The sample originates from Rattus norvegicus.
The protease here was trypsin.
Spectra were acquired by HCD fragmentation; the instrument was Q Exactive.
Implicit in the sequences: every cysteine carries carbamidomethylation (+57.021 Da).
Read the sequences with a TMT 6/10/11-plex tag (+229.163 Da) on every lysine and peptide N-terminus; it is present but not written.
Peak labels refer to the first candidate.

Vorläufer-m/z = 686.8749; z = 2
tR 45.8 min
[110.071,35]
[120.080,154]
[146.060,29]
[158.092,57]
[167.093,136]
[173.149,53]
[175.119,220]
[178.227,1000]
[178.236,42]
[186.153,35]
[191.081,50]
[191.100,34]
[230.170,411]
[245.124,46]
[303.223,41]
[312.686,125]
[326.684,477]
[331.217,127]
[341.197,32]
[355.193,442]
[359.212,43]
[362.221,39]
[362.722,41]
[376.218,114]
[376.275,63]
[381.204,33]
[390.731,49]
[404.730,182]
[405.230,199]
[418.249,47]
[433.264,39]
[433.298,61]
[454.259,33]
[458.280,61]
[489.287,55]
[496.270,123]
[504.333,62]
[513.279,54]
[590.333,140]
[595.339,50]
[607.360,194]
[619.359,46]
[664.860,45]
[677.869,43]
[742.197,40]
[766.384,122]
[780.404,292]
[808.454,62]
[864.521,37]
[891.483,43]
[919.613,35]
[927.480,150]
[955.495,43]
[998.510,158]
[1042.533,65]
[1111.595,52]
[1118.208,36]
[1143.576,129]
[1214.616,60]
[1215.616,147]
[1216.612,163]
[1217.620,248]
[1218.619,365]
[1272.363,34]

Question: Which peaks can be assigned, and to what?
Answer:
m/z 175.119: y1 +R
m/z 955.495: y8
m/z 1042.533: y9 +S
m/z 331.217: b1 +T
m/z 418.249: b2 +S
m/z 489.287: b3 +A
m/z 590.333: b4 +T
m/z 780.404: b5 +W[Trp->Kynurenin]
m/z 927.480: b6 +F
m/z 998.510: b7 +A
m/z 1111.595: b8 +L
m/z 158.092: y1-NH3
m/z 245.124: y2-NH3
m/z 766.384: y6-NH3
m/z 303.223: a1
m/z 677.869: prec-H2O(2+)
m/z 120.080: Imm-F
m/z 230.170: tag ion

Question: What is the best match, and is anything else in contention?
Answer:
  TSATW[Trp->Kynurenin]FALSR (90%)

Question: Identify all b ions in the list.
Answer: b1, b2, b3, b4, b5, b6, b7 and b8.

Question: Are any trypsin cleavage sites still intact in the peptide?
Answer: There are none.

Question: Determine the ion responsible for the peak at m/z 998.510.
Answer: Ion b7 is the peak at m/z 998.510: the first 7 residues (TSATWFA), charge 1+.

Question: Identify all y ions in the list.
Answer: y1, y8 and y9.